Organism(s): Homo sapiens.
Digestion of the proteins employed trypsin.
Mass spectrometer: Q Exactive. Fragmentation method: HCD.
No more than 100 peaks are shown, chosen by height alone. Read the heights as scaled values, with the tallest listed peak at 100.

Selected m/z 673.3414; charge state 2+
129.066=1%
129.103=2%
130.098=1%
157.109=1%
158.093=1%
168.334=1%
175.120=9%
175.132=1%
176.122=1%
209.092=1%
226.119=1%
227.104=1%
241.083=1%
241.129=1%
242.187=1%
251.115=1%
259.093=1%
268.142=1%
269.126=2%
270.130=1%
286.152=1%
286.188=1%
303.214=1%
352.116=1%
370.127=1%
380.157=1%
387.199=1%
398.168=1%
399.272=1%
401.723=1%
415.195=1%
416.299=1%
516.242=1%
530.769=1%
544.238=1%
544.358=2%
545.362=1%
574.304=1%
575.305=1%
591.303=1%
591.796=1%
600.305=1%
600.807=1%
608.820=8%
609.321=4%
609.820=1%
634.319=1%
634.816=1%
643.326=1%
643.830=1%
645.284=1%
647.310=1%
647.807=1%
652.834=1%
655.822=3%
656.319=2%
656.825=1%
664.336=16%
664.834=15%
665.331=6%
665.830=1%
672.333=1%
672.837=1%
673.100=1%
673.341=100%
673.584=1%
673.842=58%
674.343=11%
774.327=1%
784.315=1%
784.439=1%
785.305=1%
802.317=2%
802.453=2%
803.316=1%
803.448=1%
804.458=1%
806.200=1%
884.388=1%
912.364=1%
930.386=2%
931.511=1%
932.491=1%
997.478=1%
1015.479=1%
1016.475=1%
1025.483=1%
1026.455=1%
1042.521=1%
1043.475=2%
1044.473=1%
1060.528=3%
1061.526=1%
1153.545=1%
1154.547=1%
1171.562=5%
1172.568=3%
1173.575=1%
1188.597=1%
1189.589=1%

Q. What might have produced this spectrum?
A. EREEEEQLKR
Reliability: very high, 99%

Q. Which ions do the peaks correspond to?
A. p++ = 673.341; p++ 13C = 673.842; p-H2O++ = 664.336; p-H2O++ 13C = 664.834; p++ 13C2 = 674.343; y1 = 175.120; y9++ = 608.820; p-H2O++ 13C2 = 665.331; b9 = 1171.562; y9++ 13C = 609.321; y8 = 1060.528; b9 13C = 1172.568; b2-NH3 = 269.126; y4 = 544.358; b7 = 930.386; b8 = 1043.475; b6 = 802.317; a8 = 1015.479; y8 13C = 1061.526; y8-H2O = 1042.521; b2 = 286.152; b4 = 544.238; b9-H2O = 1153.545; y9-NH3++ = 600.305; y2 = 303.214; b9-H2O 13C = 1154.547; b3 = 415.195; b8 13C = 1044.473; y2-NH3 = 286.188; y3 = 416.299; y1-NH3 = 158.093; y9++ 13C2 = 609.820; a8 13C = 1016.475; p-H2O++ 13C3 = 665.830; a3 = 387.199; y4 13C = 545.362; y9-NH3++ 13C = 600.807; int(EE) = 259.093; y3-NH3 = 399.272; b3-NH3 = 398.168; a4 = 516.242; int(LK) = 242.187; a6 = 774.327; b6 13C = 803.316; int(EE-H2O) = 241.083; b9 13C2 = 1173.575; y1-H2O = 157.109; y6-H2O = 784.439; y8++ = 530.769; y1 13C = 176.122; b7-H2O = 912.364; b2-NH3 13C = 270.130; y6++ = 401.723; b2-H2O = 268.142; b6-H2O = 784.315

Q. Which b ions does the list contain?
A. b2, b3, b4, b6, b7, b8 and b9.